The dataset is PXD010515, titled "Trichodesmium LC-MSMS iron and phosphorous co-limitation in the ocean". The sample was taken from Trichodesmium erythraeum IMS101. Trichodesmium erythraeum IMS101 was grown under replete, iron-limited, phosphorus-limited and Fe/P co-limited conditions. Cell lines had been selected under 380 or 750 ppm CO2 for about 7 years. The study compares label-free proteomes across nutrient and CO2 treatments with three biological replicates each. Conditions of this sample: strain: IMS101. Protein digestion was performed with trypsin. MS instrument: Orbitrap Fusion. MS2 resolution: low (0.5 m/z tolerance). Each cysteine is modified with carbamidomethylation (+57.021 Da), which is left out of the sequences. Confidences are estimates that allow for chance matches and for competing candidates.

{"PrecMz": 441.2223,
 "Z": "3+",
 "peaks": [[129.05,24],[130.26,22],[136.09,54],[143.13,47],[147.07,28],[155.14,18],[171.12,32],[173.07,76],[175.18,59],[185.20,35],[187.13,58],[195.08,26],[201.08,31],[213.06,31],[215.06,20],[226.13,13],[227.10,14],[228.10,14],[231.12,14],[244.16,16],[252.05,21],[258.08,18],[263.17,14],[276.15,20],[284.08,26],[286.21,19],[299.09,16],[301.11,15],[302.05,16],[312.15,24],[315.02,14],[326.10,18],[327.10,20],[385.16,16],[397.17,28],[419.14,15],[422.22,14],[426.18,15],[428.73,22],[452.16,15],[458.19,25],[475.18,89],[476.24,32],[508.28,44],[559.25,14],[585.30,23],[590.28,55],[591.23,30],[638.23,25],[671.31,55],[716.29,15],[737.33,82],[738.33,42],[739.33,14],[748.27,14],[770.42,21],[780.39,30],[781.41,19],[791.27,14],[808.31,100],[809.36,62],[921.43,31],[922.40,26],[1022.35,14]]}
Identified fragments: y1 +R = 175.18; y2 +H = 312.15; y3 +Y = 475.18; y4 +D = 590.28; y5 +F = 737.33; y6 +A = 808.31; y7 +L = 921.43; y8 +T = 1022.35; b2 +VA = 171.12; b6 = 585.30; y3-NH3 = 458.19; a2 = 143.13; immonium Y = 136.09; y3 isotope = 476.24; y5 isotope = 738.33; y6 isotope = 809.36
Peptide call: VAETLAFDYHR (confidence 99%)
PTMs: none
Monoisotopic mass: 1320.6463 Da
Precursor error: -0.9 ppm
Share of listed intensity explained: 41%
Backbone bonds with an ion: 9 of 10
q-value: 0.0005
Source protein: UDP-glucuronate decarboxylase (Tery_2478, Q111Y7)
Residues: 485-495
Organism: Trichodesmium erythraeum
Observed mass: 1320.645 Da
Stretches of unproven order: V1-A2